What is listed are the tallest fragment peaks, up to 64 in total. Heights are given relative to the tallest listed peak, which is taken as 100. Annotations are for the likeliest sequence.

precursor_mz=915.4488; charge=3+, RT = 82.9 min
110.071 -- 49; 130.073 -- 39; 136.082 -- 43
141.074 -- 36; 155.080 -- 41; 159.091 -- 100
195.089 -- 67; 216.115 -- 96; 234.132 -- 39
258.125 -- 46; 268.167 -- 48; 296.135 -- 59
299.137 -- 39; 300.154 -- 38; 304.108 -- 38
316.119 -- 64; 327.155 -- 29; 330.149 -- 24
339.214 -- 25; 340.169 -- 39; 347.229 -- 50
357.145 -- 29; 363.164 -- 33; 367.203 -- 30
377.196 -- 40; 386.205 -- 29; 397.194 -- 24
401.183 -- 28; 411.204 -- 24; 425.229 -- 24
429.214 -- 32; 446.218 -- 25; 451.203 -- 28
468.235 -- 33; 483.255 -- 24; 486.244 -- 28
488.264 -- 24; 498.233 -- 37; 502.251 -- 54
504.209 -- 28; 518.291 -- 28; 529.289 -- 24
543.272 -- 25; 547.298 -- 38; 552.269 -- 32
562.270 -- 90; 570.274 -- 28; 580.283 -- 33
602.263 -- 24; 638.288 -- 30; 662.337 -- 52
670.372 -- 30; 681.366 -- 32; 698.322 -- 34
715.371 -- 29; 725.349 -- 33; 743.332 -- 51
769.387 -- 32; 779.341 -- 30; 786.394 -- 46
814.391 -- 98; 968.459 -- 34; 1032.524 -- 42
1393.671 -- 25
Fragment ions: 347.229 = y(3) +LSK; 662.337 = y(6) +DAE; 1032.524 = y(9) +EQI; 195.089 = b(2) +GH; 296.135 = b(3) +T; 580.283 = b(6) +VNA; 814.391 = b(8) +YA; 968.459 = b(10) +PG; 377.196 = b(4)-H2O; 562.270 = b(6)-H2O; 786.394 = a(8); 268.167 = int(PGI); 300.154 = int(IDA); 386.205 = int(TVNA); 110.071 = imm H; 159.091 = imm W
What it could be:
1. GHTVNAYAPGIVGTGMWEQIDAELSK (high, 90%)
PTMs: none; Calculated mass: 2743.3276 Da; Precursor mass error: -1.1 ppm; Backbone bonds with an ion: 8 of 25; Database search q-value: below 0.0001; Protein: diacetyl reductase [(S)-acetoin forming] (Cgl2674, Q8NMA4); Location: 176-201; Organism: Corynebacterium glutamicum; Observed mass: 2743.325 Da

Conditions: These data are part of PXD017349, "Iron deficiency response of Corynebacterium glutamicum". The sample was obtained from Corynebacterium glutamicum ATCC 13032. Cells disrupted by bead beating; soluble proteins digested in solution with trypsin; ultrafiltered through a 10 kDa filter; nanoLC-MS/MS shotgun (DDA) and SWATH-MS on a TripleTOF 6600. Recorded for this sample: strain: ATCC 13032; genotype: wild type; material: cells; medium: glucose minimal medium; time: late exponential phase; treatment: regular iron; dose: 36 µM iron. Proteolytic enzyme: trypsin. Which instrument? TripleTOF 6600.